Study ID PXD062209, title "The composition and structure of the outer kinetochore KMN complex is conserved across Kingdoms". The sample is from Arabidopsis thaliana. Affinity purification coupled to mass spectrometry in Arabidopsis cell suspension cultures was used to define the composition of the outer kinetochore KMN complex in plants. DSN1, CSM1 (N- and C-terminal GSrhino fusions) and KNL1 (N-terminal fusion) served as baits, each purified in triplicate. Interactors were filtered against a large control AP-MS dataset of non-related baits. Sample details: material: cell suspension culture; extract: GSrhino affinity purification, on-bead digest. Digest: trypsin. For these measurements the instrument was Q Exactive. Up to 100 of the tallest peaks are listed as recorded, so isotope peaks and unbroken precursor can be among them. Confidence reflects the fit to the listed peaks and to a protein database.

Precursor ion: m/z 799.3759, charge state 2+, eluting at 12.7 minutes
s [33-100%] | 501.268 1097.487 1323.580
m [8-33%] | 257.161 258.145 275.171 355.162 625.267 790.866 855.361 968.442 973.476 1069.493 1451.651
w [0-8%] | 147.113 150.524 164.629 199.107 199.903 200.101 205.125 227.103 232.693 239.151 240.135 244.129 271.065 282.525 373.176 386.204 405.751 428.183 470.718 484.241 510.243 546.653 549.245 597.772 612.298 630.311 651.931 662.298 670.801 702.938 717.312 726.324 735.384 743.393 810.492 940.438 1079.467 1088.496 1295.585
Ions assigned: 147.11 -> y1 +K, 275.17 -> y2 +Q, 501.27 -> y4 +PE, 630.31 -> y5 +E, 743.39 -> y6 +I, 973.48 -> y8 +TE, 510.24 -> b4, 625.27 -> b5 +D, 726.32 -> b6 +T, 855.36 -> b7 +E, 428.18 -> b7++, 968.44 -> b8 +I, 1097.49 -> b9 +E, 549.25 -> b9++, 597.77 -> b10++ +P, 1323.58 -> b11 +E, 662.30 -> b11++, 1451.65 -> b12 +Q, 257.16 -> y2-H2O, 258.15 -> y2-NH3, 386.20 -> y3-H2O, 484.24 -> y4-NH3, 612.30 -> y5-H2O, 1079.47 -> b9-H2O, 717.31 -> b12-H2O++, 1069.49 -> a9, 1295.59 -> a11, 790.87 -> precursor-NH3++, 199.11 -> EP-CO internal, 227.10 -> EP internal, 355.16 -> PEQ internal
Candidate: RSHEDTEIEPEQK, confident, 99%
PTMs: none
Chemical formula: C65H104N20O27
Calculated mass: 1596.7380 Da
Precursor mass error: -0.5 ppm
Explained intensity: 91%
Bonds covered: 9 of 12
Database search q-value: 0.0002
Observed mass: 1596.737 Da